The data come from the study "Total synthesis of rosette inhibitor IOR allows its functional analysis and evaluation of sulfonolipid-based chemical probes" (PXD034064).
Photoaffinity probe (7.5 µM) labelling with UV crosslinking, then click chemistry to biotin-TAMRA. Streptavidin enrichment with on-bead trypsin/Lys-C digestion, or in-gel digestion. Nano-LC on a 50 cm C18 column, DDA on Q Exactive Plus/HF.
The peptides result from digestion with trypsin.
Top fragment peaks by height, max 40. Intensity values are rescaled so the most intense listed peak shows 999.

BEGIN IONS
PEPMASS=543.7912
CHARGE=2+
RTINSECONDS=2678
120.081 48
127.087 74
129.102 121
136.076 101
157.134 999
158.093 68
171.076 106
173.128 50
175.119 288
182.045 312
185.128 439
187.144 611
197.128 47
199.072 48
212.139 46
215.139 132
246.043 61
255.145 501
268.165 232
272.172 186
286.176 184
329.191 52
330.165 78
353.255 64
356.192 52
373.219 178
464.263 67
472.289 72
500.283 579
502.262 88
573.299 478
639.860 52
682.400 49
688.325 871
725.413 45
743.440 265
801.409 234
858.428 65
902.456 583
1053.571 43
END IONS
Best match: AITIDAETPR
How sure: 99%
Formula: C46H79N13O17
Calculated monoisotopic mass: 1085.5717 Da
Precursor mass error: -3.5 ppm
Cleavages seen: 8 of 9
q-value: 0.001
Taxon: Salpingoeca rosetta
Neutral mass: 1085.568 Da
Order taken from the database: A1-I2
Marked peaks: y1 at 175.119, y2 at 272.172, y3 at 373.219, y4 at 502.262, y5 at 573.299, y6 at 688.325, y7 at 801.409, y8 at 902.456, b2 at 185.128, b3 at 286.176, y1-NH3 at 158.093, y2-NH3 at 255.145, y3-NH3 at 356.192, b3-H2O at 268.165, a2 at 157.134, int. IT-CO at 187.144, int. IT-H2O at 197.128, int. IT at 215.139, int. TID at 330.165